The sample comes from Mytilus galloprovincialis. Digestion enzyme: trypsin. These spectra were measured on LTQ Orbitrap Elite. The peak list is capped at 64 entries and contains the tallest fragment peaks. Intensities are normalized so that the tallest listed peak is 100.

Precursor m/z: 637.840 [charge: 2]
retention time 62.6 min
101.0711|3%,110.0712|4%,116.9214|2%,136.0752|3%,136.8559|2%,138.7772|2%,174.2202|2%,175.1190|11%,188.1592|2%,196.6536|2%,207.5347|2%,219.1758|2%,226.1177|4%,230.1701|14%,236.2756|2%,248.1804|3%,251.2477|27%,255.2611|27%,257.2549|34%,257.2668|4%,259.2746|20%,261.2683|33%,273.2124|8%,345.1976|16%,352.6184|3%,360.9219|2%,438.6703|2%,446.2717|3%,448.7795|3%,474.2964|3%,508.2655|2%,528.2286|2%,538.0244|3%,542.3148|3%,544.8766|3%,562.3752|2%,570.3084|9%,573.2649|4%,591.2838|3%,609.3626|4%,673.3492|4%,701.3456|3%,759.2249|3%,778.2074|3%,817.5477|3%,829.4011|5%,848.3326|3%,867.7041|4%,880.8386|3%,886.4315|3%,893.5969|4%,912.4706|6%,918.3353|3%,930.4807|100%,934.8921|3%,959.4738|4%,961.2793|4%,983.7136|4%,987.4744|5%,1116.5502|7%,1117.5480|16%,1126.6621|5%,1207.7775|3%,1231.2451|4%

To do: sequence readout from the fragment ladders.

With a charge of 2+, the precursor at m/z 637.840 amounts to 1273.665 Da as a neutral molecule.

y-ion ladder, read starting at the C-terminus, from H2O plus a proton (19.018):
y1 175.1190: +156.1012 = R
y ion 446.2717: +271.1527 = an open gap
y ion 930.4807: +484.2090 = an open gap
From the last y ion to the whole peptide (MH+): 344.19 = D with the terminal +229.16

b series read N-terminus first; origin at a proton (1.007):
b1 345.1976: +344.1903 = D with the terminal +229.16
b3 570.3084: +225.1108 = a gap (could be P + Q, in either order)
b4 701.3456: +131.0372 = M
b5 829.4011: +128.0555 = Q
b6 886.4315: +57.0304 = G
b7 987.4744: +101.0429 = T
Spacing between the final b ion and MH+ minus water: 269.19 = a gap (could be L/I + R, in either order)

Given the precursor mass, the b ion at 987.4744 and the y ion at 175.1190 break bonds that are 113.09 apart: L/I

That gives [+229.1629]-D[225.1108]MQGTLR; these steps do not settle the rest. L = Leu or Ile.

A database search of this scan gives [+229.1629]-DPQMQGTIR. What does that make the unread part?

225.1108 Da is PQ, whose residues add up to 225.111.
Its calculated mass is 1273.665 Da, and the precursor gives 1273.665.

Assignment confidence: 0.99
Annotation: 101.0711 (Q immonium), 175.1190 (y1), 230.1701 (cleaved tag), 345.1976 (b1), 446.2717 (y4), 542.3148 (a3), 570.3084 (b3), 673.3492 (a4), 701.3456 (b4), 829.4011 (b5), 886.4315 (b6), 912.4706 (y8-H2O), 930.4807 (y8), 987.4744 (b7)